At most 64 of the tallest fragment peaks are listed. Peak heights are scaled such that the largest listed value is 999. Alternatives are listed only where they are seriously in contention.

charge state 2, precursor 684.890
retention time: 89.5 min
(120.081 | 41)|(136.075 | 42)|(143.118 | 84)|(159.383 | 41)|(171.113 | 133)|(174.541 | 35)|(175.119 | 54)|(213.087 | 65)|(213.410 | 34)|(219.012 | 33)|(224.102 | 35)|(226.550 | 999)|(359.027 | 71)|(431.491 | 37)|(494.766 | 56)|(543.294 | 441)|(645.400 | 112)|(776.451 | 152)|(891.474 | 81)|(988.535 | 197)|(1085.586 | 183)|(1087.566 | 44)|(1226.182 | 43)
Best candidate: AVIPPDMPLFLR
Conf.: secure, 99%
Explained intensity: 53% | Observed mass: 1367.765 Da | Order not fixed by the main ion series: A1-V2, P8-L11
Peak identities:
immonium F	120.081
a2	143.118
b2	171.113
y1	175.119
int PD	213.087
y8++	494.766
y9++	543.294
y5	645.400
y6	776.451
y7	891.474
y8	988.535
y9	1085.586

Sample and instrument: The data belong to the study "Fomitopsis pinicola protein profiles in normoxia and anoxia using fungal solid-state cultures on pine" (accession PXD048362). This sample is of Fomitopsis pinicola origin. Enzyme used for proteolysis: trypsin. Instrument | Orbitrap Exploris 480.